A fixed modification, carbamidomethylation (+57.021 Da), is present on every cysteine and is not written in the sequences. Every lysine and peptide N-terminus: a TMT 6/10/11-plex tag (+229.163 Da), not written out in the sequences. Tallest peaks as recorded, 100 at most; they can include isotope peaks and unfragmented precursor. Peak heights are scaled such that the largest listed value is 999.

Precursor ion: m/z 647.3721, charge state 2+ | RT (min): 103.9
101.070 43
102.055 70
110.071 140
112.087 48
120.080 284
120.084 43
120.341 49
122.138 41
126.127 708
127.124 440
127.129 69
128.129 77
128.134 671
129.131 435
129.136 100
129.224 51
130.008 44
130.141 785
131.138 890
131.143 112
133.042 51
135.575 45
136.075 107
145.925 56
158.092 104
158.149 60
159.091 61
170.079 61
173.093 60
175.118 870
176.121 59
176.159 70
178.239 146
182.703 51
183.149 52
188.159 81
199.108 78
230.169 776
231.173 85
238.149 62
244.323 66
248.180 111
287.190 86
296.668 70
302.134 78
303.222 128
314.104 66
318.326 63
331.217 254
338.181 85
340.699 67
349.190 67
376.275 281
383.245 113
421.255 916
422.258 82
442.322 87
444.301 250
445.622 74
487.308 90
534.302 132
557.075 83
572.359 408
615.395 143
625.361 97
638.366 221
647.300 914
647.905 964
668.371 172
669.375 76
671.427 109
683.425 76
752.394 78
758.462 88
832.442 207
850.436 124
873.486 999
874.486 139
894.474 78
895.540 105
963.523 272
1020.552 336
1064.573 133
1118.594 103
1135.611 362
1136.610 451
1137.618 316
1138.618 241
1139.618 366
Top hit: TIQVSDFVR, probability 99%
Molecular formula: C55[13C]4H97N14[15N]O17 | Precursor mass error: +0.4 ppm | Share of listed intensity explained: 58% | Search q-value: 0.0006 | Species: Felis catus | Measured neutral mass: 1292.730 Da | Order not fixed by the main ion series: none
Ion assignments:
- b6, 873.486
- y3, 421.255
- reporter, 131.138
- y1, 175.118
- reporter, 130.141
- whole tag, 230.169
- reporter, 126.127
- reporter, 128.134
- reporter, 127.124
- reporter, 129.131
- b3, 572.359
- b7, 1020.552
- Imm-F, 120.080
- y8, 963.523
- b1, 331.217
- b2, 444.301
- precursor-18^2+, 638.366
- b6 iso1, 874.486
- a1, 303.222
- y7, 850.436
- reporter, 131.143
- b4, 671.427
- y1-17, 158.092
- reporter, 129.136
- b5, 758.462
- whole tag iso1, 231.173
- y3 iso1, 422.258
- int. VSD, 302.134
- reporter, 128.129
- reporter, 127.129
- y1 iso1, 176.121
- Imm-R-17, 112.087
- Imm-Q, 101.070

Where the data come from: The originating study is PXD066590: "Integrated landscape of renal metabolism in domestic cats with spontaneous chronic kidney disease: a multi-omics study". Sampled organism(s): Felis catus. The sample: material: kidney cortex. Protein cleavage by trypsin. Tandem mass spectra were obtained on Orbitrap Fusion Lumos.